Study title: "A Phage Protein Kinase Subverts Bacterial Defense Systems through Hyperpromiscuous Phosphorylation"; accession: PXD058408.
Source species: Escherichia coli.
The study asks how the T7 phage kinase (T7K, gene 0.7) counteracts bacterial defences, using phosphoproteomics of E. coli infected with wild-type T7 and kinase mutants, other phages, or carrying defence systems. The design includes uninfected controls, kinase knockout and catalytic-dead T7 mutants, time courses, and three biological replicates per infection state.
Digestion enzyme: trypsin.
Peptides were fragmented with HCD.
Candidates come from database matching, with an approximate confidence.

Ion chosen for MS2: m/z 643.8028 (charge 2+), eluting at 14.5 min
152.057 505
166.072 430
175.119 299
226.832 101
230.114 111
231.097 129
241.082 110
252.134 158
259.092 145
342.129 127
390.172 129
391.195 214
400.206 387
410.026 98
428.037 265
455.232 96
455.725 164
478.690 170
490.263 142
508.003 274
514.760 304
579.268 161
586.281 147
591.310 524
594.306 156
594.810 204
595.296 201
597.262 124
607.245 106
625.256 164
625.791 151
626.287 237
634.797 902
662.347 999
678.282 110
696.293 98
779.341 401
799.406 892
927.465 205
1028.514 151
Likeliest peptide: EETQHATVSER (confidence 99%)
Chemical formula: C51H83N17O22; Share of listed intensity explained: 64%; Bonds covered: 8 of 10; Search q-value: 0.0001; From protein: Tail-specific protease (prc, P23865); Location: 37-47; Organism: Escherichia coli; Order not fixed by the main ion series: S9-E10
Labelled peaks: 662.347 y6+, 634.797 p-H2O++, 799.406 y7+, 591.310 y5+, 400.206 y7++, 514.760 y9++, 175.119 y1+, 391.195 y3+, 927.465 y8+, 455.725 y8-NH3++, 625.256 b5+, 1028.514 y9+, 259.092 b2+, 490.263 y4+, 390.172 b7-H2O++, 231.097 a2+, 342.129 b3-H2O+, 597.262 a5+, 230.114 int TQ, 241.082 b2-H2O+, 678.282 b6-H2O+, 607.245 b5-H2O+, 696.293 b6+, 455.232 y8-H2O++